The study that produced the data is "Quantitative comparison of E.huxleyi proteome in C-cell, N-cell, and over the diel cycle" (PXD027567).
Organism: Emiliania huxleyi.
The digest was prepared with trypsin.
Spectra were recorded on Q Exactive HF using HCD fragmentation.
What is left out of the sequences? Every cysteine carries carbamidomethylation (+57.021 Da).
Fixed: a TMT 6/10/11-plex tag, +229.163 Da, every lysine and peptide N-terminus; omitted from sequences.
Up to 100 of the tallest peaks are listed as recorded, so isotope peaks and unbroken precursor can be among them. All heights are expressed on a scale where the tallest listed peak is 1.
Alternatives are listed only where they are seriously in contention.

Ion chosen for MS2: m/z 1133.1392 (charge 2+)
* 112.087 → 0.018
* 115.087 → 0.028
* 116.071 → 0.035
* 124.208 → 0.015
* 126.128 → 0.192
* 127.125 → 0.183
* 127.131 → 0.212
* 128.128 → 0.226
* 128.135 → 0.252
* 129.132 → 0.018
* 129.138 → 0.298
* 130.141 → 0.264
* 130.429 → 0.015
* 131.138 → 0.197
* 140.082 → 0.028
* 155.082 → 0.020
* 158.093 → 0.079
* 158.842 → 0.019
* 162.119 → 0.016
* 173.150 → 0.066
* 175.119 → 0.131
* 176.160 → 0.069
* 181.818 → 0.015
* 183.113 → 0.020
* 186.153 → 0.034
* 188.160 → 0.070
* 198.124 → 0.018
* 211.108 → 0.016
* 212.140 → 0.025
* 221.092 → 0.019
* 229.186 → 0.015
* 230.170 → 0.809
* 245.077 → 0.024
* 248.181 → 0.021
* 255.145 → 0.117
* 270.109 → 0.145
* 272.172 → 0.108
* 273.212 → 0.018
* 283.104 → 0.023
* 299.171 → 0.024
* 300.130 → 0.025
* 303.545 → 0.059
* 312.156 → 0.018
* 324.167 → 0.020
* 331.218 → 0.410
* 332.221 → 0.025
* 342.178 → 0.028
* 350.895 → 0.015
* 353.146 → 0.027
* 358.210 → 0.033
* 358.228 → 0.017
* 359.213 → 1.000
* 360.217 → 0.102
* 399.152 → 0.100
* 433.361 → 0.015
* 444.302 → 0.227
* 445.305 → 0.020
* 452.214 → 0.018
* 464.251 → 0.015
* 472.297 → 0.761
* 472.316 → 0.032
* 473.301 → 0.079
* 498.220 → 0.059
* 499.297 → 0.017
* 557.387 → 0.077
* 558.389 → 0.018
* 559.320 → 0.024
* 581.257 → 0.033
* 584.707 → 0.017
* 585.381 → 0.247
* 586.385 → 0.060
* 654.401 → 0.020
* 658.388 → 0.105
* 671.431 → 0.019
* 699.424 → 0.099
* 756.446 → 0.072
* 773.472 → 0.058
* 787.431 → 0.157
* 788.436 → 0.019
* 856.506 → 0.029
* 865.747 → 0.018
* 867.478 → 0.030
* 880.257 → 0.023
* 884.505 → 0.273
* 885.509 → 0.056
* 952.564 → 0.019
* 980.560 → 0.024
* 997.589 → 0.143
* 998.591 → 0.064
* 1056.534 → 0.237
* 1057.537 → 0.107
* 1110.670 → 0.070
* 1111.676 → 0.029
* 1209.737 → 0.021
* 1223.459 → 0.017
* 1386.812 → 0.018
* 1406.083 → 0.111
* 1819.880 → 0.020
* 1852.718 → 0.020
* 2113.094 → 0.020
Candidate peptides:
1. ELINGQLLVPGDEVTVSPR (prob. 0.99)
Formula: C97[13C]4H170N25[15N]O32 | Theoretical neutral mass: 2264.2579 Da | Precursor error: +2.6 ppm | Matched intensity: 87% | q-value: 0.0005 | Measured neutral mass: 2264.264 Da
Explained peaks:
112.087 → Imm-R-NH3
126.128 → reporter ion
127.125 → reporter ion
127.131 → reporter ion
128.128 → reporter ion
128.135 → reporter ion
129.132 → reporter ion
129.138 → reporter ion
130.141 → reporter ion
131.138 → reporter ion
155.082 → internal PG
158.093 → y1-NH3
175.119 → y1
230.170 → cleaved tag
245.077 → internal DE
255.145 → y2-NH3
270.109 → internal PGD
272.172 → y2
299.171 → internal GQL
300.130 → internal NGQ
331.218 → a1
332.221 → a1 iso1
342.178 → y3-NH3
359.213 → b1
360.217 → b1 iso1
399.152 → internal PGDE
444.302 → a2
445.305 → a2 iso1
472.297 → b2
473.301 → b2 iso1
498.220 → internal PGDEV
557.387 → a3
558.389 → a3 iso1
559.320 → y5
585.381 → b3
586.385 → b3 iso1
658.388 → y6
671.431 → a4
699.424 → b4
756.446 → b5
787.431 → y7
788.436 → y7 iso1
856.506 → a6
867.478 → b6-NH3
884.505 → b6
885.509 → b6 iso1
980.560 → b7-NH3
997.589 → b7
998.591 → b7 iso1
1056.534 → y10
1057.537 → y10 iso1
1110.670 → b8
1111.676 → b8 iso1
1209.737 → b9